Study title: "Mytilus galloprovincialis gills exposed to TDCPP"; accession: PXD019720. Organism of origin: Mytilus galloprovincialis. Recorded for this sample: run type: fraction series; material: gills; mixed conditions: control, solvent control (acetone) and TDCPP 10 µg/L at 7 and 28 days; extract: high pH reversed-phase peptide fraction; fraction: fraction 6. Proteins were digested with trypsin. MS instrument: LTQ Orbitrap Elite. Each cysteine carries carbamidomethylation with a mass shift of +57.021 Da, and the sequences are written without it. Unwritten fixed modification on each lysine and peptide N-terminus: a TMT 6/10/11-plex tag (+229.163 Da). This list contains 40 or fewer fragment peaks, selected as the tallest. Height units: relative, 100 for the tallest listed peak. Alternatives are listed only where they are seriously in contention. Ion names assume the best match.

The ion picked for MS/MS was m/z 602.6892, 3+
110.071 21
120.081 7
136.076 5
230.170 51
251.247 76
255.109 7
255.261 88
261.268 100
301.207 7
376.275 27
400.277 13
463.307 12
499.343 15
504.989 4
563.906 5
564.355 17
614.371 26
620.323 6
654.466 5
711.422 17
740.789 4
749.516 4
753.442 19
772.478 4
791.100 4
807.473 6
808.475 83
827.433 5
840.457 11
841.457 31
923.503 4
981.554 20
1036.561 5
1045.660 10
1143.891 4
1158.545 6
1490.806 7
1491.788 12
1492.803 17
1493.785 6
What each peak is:
| m/z | ion |
|---|---|
| 120.081 | immonium F |
| 230.170 | whole tag |
| 301.207 | b(1) |
| 376.275 | y(1) |
| 400.277 | b(2) |
| 463.307 | y(2) |
| 499.343 | b(3) |
| 564.355 | y(3) |
| 614.371 | b(4) |
| 711.422 | y(4) |
| 808.475 | y(5) |
| 923.503 | y(6) |
| 981.554 | b(7)-NH3 |
Likeliest peptide: AVVDRIDPFTSK - 0.99
Chemical formula: C76[13C]8H138N18[15N]2O23
Monoisotopic mass: 1805.0453 Da
Precursor error: +0.3 ppm
Intensity explained: 39%
Cleavages seen: 10 of 11
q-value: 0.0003
Taxon: Mytilus galloprovincialis
Order not fixed by the main ion series: R5-I6